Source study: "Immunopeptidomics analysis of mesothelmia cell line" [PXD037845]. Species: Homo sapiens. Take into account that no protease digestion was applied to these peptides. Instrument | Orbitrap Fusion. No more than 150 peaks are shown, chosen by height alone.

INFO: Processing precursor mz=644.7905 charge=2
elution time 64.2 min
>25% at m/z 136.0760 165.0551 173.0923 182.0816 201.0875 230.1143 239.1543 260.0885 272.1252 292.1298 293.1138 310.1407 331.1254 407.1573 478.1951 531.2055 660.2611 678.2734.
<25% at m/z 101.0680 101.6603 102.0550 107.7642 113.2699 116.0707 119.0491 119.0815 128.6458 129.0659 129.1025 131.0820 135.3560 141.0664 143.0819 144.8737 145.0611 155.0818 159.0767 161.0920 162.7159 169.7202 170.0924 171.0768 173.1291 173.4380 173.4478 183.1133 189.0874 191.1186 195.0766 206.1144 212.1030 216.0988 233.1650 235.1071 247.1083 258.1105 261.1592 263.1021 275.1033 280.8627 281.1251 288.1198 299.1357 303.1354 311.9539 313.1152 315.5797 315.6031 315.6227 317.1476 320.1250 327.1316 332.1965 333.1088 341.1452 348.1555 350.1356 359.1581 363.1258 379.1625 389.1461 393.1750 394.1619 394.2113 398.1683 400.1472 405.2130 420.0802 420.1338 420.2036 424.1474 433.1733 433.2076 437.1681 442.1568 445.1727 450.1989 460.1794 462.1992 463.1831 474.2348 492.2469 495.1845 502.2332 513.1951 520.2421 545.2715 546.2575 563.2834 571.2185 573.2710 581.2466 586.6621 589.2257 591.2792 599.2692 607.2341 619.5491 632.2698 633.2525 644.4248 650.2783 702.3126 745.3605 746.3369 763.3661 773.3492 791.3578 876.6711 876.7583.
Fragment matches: y(1) at 182.08, y(2) at 310.14, b(2) at 201.09, b(3) at 272.13, b(4) at 359.16, b(6) at 531.21, b(7) at 678.27, b(8) at 791.36, y(2)-H2O at 292.13, y(2)-NH3 at 293.11, y(3)-H2O at 393.18, y(3)-NH3 at 394.16, b(4)-H2O at 341.15, b(5)-H2O at 398.17, b(6)-H2O at 513.20, b(7)-H2O at 660.26, b(8)-H2O at 773.35, a(2) at 173.09, a(7) at 650.28, a(8) at 763.37, int ASG at 216.10, int SGD at 260.09, int EAS at 288.12, int STQ-H2O at 299.14, int STQ at 317.15, int GDF at 320.13, int ASGD at 331.13, int SGDF at 407.16, int GDFI at 433.21, immonium E at 102.06, immonium Y at 136.08
Peptide candidates:
- AEASGDFISTQY - very high, 99%
Mods: none; Precursor error: +3.5 ppm; Cleavages seen: 8 of 11; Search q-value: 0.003; Neutral mass: 1287.566 Da; Residues the ladder does not order: A1-E2, G5-D6, S9-T10